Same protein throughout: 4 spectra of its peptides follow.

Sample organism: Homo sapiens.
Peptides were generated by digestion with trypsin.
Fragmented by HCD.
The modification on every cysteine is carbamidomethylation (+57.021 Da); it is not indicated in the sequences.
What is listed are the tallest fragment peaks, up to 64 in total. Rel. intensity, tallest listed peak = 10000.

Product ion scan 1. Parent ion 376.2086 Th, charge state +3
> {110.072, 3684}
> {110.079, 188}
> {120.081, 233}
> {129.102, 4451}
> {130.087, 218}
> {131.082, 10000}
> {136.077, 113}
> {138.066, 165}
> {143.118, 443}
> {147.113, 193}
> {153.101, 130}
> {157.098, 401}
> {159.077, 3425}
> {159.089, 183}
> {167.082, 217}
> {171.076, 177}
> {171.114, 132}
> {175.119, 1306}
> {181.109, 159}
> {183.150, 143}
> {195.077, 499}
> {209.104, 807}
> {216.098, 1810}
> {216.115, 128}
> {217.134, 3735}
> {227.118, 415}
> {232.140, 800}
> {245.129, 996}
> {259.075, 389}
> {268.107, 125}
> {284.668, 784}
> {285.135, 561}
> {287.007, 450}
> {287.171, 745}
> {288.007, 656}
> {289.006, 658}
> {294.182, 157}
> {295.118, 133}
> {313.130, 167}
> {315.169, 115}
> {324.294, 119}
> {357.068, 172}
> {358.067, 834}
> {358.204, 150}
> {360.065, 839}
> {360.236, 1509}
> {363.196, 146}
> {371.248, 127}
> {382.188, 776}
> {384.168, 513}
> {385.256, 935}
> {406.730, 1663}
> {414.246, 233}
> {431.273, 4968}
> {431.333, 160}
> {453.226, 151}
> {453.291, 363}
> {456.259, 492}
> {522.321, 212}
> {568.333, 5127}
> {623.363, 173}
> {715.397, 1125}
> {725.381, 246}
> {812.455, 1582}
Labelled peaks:
175.119  y(1) +R
232.140  y(2) +G
360.236  y(3) +K
431.273  y(4) +A
568.333  y(5) +H
284.668  y(5)++
715.397  y(6) +F
358.204  y(6)++
812.455  y(7) +P
406.730  y(7)++
159.077  b(2) +SA
216.098  b(3) +G
315.169  b(4) +V
414.246  y(4)-NH3
131.082  a(2)
287.171  a(4)
129.102  int(GV-CO)
157.098  int(GV)
181.109  int(HA-CO)
209.104  int(HA)
217.134  int(PF-CO)
245.129  int(PF)
285.135  int(FH)
382.188  int(PFH)
453.226  int(PFHA)
110.072  imm(H)
120.081  imm(F)
Candidates, best first: {"SAGVPFHAKGR": 0.99}

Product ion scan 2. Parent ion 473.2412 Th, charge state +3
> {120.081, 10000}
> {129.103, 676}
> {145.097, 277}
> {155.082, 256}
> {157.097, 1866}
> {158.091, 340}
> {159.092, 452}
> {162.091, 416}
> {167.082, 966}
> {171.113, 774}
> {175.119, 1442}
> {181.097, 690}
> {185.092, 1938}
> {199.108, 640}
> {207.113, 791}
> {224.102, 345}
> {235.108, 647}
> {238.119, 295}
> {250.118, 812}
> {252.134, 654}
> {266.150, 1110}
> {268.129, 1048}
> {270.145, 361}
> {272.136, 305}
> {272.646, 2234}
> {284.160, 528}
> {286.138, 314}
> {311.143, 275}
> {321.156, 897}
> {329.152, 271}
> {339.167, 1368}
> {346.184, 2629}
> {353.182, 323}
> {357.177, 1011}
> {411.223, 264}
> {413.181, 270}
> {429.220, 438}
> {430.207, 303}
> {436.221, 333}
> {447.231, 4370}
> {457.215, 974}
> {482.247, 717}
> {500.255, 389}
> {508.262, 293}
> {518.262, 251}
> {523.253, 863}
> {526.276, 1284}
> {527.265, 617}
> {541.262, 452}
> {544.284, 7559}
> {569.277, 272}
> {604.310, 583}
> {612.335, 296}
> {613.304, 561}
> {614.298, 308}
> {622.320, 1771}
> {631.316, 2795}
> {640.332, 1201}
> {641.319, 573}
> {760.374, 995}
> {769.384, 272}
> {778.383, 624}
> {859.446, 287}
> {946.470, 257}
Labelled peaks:
175.119  y(1) +R
346.184  y(3) +GN
447.231  y(4) +T
544.284  y(5) +P
272.646  y(5)++
631.316  y(6) +S
778.383  y(7) +F
185.092  b(2) +SP
286.138  b(3) +T
357.177  b(4) +A
541.262  b(6) +PS
640.332  b(7) +V
158.091  y(1)-NH3
272.136  y(2)-NH3
429.220  y(4)-H2O
430.207  y(4)-NH3
526.276  y(5)-H2O
613.304  y(6)-H2O
760.374  y(7)-H2O
859.446  y(8)-H2O
946.470  y(9)-H2O
167.082  b(2)-H2O
268.129  b(3)-H2O
339.167  b(4)-H2O
436.221  b(5)-H2O
523.253  b(6)-H2O
622.320  b(7)-H2O
769.384  b(8)-H2O
157.097  a(2)
612.335  a(7)
171.113  int(PT-CO)
181.097  int(PT-H2O)
199.108  int(PT)
207.113  int(FS-CO)
235.108  int(FS)
252.134  int(PTA-H2O)
266.150  int(PSV-H2O)
270.145  int(PTA)
284.160  int(PSV)
518.262  int(PSVFS)
120.081  imm(F)
Candidates, best first: {"SPTAPSVFSPTGNR": 0.99}

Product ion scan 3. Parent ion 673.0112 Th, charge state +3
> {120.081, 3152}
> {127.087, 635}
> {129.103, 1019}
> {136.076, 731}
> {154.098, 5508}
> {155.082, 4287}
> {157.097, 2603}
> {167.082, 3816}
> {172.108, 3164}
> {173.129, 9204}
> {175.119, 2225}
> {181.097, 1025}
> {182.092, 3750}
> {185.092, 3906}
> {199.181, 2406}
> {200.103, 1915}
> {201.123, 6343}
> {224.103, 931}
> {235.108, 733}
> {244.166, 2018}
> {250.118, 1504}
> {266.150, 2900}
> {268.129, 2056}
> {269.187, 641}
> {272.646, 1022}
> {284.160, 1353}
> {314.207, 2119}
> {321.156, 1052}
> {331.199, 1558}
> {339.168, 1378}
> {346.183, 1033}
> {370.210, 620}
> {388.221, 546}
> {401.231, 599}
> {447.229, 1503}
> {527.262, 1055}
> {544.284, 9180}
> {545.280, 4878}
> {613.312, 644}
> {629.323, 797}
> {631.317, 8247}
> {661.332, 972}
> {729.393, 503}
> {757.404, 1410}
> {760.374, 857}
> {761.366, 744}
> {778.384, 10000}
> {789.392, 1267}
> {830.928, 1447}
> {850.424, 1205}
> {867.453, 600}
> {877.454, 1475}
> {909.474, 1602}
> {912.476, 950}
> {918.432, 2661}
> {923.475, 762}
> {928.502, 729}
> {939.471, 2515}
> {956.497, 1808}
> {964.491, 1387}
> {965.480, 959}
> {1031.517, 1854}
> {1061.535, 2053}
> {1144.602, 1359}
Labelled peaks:
175.119  y(1) +R
346.183  y(3) +GN
447.229  y(4) +T
544.284  y(5) +P
272.646  y(5)++
631.317  y(6) +S
778.384  y(7) +F
877.454  y(8) +V
964.491  y(9) +S
1061.535  y(10) +P
909.474  y(17)++
200.103  b(2) +QA
956.497  b(9)
527.262  y(5)-NH3
613.312  y(6)-H2O
760.374  y(7)-H2O
182.092  b(2)-H2O
867.453  b(8)-H2O
939.471  b(9)-NH3
172.108  a(2)
928.502  a(9)
157.097  int(SP-CO)
167.082  int(SP-H2O)
185.092  int(SP)
235.108  int(FS)
266.150  int(PSV-H2O)
284.160  int(PSV)
401.231  int(PFR)
120.081  imm(F)
Candidates, best first: {"QAPFRSPTAPSVFSPTGNR": 0.99}

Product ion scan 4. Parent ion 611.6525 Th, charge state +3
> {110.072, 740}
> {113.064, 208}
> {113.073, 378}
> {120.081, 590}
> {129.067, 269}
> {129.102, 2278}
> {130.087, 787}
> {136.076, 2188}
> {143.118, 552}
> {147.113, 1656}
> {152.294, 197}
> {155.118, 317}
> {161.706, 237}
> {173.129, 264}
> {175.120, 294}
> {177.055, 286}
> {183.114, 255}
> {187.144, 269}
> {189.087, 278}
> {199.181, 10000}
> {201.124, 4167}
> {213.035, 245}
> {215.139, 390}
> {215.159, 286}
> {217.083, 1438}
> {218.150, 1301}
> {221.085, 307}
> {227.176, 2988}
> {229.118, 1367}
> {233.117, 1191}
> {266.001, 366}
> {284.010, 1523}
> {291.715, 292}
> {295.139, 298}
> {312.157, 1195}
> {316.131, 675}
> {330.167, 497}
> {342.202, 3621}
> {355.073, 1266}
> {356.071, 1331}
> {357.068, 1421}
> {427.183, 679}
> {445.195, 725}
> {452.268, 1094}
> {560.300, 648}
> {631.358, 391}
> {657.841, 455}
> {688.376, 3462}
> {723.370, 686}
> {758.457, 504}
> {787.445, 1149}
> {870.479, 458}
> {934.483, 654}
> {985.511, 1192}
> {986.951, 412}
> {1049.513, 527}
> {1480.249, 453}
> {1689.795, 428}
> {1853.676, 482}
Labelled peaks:
147.113  y(1) +K
218.150  y(2) +A
631.358  y(6)
688.376  y(7) +G
787.445  y(8) +V
934.483  y(9) +M(+15.99)
1049.513  y(10) +D
227.176  b(2) +LL
342.202  b(3) +D
129.102  y(1)-H2O
130.087  y(1)-NH3
201.124  y(2)-NH3
330.167  y(3)-NH3
870.479  y(9)-CH4SO
985.511  y(10)-CH4SO
199.181  a(2)
129.067  int(GA)
189.087  int(SE-CO)
217.083  int(SE)
229.118  int(LD)
445.195  int(DISE)
Candidates, best first: {"LLDISELDM(+15.99)VGAGREAK": 0.99}

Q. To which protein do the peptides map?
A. Negative elongation factor A (NELFA, Q9H3P2).

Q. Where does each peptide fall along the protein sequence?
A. SAGVPFHAKGR (192-202), QAPFRSPTAPSVFSPTGNR (220-238), SPTAPSVFSPTGNR (225-238), LLDISELDMVGAGREAK (256-272).

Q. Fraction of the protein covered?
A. That is 47 of 528 residues, so 9%.